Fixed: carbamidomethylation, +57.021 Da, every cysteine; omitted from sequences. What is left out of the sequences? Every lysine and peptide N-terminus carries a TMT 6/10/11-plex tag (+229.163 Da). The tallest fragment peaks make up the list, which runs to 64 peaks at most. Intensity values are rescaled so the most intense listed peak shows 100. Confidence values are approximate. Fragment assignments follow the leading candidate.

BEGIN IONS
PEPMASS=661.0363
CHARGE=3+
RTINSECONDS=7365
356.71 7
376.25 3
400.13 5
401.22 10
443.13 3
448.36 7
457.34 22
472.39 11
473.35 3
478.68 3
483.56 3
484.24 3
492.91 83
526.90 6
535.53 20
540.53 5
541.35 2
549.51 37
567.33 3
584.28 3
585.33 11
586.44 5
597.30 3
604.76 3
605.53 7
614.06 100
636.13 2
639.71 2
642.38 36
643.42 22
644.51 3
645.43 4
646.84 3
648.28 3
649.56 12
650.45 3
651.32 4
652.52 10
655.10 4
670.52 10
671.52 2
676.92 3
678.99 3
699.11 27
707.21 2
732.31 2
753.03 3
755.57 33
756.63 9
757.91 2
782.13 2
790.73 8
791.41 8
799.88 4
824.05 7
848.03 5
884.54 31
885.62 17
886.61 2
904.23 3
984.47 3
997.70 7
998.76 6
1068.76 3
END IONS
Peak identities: 401.22 y3, 457.34 b6 2+, 472.39 y4, 473.35 y4 13C, 492.91 b7 2+, 549.51 b8 2+, 585.33 y5, 586.44 y5 13C, 597.30 b3, 614.06 b9 2+, 642.38 y6, 670.52 b10 2+, 699.11 b11 2+, 755.57 y7 or b12 2+, 791.41 b13 2+, 884.54 y8, 885.62 y8 13C, 984.47 b7, 997.70 y9, 1068.76 y10
Leading candidate: TEHDSNAIELGLAILR (99%)
Elemental formula: C83[13C]4H146N23[15N]O28
Calculated mass: 1980.0843 Da
Explained intensity: 68%
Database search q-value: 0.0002
Taxon: Paratrimastix pyriformis

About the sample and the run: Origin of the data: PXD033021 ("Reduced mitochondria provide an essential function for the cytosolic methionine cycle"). Organism: Paratrimastix pyriformis. Recorded for this sample: material: cells; tmt channels: differential centrifugation subcellular fractions (LOPIT). Proteins were cut into peptides with trypsin. Recorded with CID fragmentation (instrument: Orbitrap Fusion). Fragments were measured at unit resolution, so match them within 0.5 m/z.